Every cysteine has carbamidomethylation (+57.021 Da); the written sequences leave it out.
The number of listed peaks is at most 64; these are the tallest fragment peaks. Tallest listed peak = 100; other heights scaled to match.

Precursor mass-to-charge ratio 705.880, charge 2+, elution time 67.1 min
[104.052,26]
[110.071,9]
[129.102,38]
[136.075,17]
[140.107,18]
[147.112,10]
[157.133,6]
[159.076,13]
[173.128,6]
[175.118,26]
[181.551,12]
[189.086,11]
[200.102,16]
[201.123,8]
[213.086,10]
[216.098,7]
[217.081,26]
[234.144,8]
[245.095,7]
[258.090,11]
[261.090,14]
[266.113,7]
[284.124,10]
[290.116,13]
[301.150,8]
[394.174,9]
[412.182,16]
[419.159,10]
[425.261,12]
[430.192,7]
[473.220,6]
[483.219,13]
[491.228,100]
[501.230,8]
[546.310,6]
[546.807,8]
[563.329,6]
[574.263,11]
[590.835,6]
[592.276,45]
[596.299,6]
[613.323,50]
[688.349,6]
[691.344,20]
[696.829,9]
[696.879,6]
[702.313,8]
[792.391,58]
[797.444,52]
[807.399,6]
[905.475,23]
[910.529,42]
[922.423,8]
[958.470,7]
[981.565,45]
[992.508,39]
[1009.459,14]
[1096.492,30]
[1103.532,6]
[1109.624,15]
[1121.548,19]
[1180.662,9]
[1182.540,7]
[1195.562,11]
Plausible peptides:
#1 ETAQAIK[+56.0262]GMHIR [90%]
Modified residues: propionylation on K7; Matched intensity: 35%; Order not shown by the fragments: E1-T2, G8-M9, H10-I11
Ion assignments:
104.052,imm. M
110.071,imm. H
175.118,y1
213.086,b2-H2O
284.124,b3-H2O
301.150,int TAQ
412.182,b4-H2O
425.261,y3
430.192,b4
483.219,b5-H2O
501.230,b5
546.807,y9-NH3^2
590.835,y10^2
596.299,b6-H2O
613.323,y5
696.879,parent-H2O^2
797.444,y6
910.529,y7
981.565,y8
1109.624,y9
1180.662,y10

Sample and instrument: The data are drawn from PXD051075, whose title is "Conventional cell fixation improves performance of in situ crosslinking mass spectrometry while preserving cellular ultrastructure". Species listed for the study: Escherichia coli and Homo sapiens. Sample conditions: strain: A549; material: cells; treatment: 4% formaldehyde fixation; dose: 1 mM labeling reagent; time: 30 min labeling; medium: Ham's F-12K with 10% FBS. The peptides result from digestion with trypsin. Which instrument and fragmentation? Orbitrap Eclipse and HCD.